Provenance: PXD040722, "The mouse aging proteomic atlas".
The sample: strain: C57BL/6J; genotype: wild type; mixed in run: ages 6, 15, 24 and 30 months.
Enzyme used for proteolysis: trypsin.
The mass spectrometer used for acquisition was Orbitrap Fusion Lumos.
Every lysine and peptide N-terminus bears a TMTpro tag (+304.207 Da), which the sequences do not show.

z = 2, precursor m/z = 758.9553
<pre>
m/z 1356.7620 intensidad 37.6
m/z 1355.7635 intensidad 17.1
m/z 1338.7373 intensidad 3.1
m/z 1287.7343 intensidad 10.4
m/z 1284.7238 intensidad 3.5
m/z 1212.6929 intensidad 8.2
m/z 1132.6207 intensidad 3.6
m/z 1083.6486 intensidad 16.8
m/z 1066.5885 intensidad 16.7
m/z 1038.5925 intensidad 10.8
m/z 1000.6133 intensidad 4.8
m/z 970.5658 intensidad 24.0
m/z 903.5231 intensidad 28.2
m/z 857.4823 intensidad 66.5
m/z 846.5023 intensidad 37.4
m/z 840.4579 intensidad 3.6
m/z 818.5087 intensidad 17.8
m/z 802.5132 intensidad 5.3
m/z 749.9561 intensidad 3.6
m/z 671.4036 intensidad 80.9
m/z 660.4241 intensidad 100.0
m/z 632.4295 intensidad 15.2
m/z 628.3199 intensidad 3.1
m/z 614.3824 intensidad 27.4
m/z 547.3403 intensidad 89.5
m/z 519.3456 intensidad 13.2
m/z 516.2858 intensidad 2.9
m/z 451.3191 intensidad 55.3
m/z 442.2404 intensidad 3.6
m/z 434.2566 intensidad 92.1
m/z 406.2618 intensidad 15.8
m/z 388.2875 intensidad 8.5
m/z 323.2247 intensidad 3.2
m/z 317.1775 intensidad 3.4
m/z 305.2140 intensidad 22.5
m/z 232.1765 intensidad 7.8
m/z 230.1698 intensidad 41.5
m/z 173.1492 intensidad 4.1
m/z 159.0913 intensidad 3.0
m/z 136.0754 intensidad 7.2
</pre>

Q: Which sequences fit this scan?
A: ELLWGYK
Match confidence: 99%

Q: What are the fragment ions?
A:
m/z 136.0754: imm(Y)
m/z 159.0913: imm(W)
m/z 305.2140: whole tag
m/z 406.2618: a1
m/z 434.2566: b1
m/z 451.3191: y1
m/z 519.3456: a2
m/z 547.3403: b2
m/z 614.3824: y2
m/z 632.4295: a3
m/z 660.4241: b3
m/z 671.4036: y3
m/z 818.5087: a4
m/z 840.4579: y4-NH3
m/z 846.5023: b4
m/z 857.4823: y4
m/z 903.5231: b5
m/z 970.5658: y5
m/z 1038.5925: a6
m/z 1066.5885: b6
m/z 1083.6486: y6

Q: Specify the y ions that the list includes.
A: y1, y2, y3, y4, y5 and y6.

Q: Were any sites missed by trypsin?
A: There are none.